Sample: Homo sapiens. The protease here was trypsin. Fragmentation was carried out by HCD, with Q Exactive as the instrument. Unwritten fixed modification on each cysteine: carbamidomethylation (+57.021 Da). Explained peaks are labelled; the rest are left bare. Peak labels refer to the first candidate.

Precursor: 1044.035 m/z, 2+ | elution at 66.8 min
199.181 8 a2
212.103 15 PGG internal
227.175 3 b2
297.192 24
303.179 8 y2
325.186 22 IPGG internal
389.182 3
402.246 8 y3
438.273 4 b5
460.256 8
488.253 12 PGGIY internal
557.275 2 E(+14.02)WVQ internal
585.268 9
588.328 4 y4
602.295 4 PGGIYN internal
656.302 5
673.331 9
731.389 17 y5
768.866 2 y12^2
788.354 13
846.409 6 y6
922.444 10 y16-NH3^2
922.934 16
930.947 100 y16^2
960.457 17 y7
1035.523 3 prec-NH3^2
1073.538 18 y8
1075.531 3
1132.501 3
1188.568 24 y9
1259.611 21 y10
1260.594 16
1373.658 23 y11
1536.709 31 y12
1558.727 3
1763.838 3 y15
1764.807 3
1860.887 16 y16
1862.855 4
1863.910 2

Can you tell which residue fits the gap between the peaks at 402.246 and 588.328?
With a residue mass of 186.079, tryptophan (W) matches the gap of 186.082.

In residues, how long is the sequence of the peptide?
Residue count: 18.

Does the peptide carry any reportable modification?
Yes, the following: methylation on E14.

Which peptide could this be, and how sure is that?
IIPGGIYNADLNDE(+14.02)WVQR
Estimated confidence: 90%

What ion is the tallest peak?
Identity of m/z 930.947: y16^2 - the last 16 residues (PGGIYNADLNDEWVQR), charge 2+.